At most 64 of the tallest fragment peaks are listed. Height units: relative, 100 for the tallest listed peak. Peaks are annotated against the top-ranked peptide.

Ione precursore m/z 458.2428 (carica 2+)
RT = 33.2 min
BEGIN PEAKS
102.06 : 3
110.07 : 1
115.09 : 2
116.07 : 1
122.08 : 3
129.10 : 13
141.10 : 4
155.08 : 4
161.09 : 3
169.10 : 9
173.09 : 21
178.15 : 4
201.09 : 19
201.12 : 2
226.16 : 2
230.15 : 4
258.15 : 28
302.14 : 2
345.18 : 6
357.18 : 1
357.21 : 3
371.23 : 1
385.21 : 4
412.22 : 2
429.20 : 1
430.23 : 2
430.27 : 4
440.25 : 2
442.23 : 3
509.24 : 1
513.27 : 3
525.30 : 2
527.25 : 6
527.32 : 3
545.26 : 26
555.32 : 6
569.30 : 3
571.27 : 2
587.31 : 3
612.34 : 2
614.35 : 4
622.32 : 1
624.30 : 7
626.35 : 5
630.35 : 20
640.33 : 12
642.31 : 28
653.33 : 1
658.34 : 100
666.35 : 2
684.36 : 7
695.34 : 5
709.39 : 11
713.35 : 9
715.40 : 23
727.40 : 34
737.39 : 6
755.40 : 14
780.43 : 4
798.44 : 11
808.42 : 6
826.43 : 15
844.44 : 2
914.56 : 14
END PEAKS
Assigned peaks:
- y2+ +AA, 161.09
- y3+ +P, 258.15
- y4+ +I, 371.23
- y6+ +KD, 614.35
- y7+ +T, 715.40
- y8+ +E, 844.44
- b2+ +AE, 201.09
- b3+ +T, 302.14
- b4+ +K, 430.23
- b5+ +D, 545.26
- b6+ +I, 658.34
- b7+ +P, 755.40
- b8+ +A, 826.43
- b4-H2O+, 412.22
- b5-H2O+, 527.25
- b6-H2O+, 640.33
- b7-H2O+, 737.39
- b8-H2O+, 808.42
- a2+, 173.09
- a6+, 630.35
- a7+, 727.40
- a8+, 798.44
- internal PA-CO, 141.10
- internal PA, 169.10
- internal TK, 230.15
- internal TKD, 345.18
- internal KDI, 357.21
- imm(E), 102.06
Candidates, best first:
#1 AETKDIPAA	99%
Modifications: none | Bonds covered: 8 of 8 | Precursor neutral mass: 914.471 Da

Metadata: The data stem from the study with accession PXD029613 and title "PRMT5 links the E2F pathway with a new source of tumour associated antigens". Organism: Homo sapiens. HLA class I complexes immunoprecipitated with W6/32 antibody, eluted with acetic acid, peptides separated on ProSwift RP-1S into two pooled fractions (even/odd), label-free, Orbitrap Fusion Lumos. The sample: strain: HCT116; material: colon cancer cells. The peptides were analyzed without enzymatic digestion. Source instrument: Orbitrap Fusion Lumos.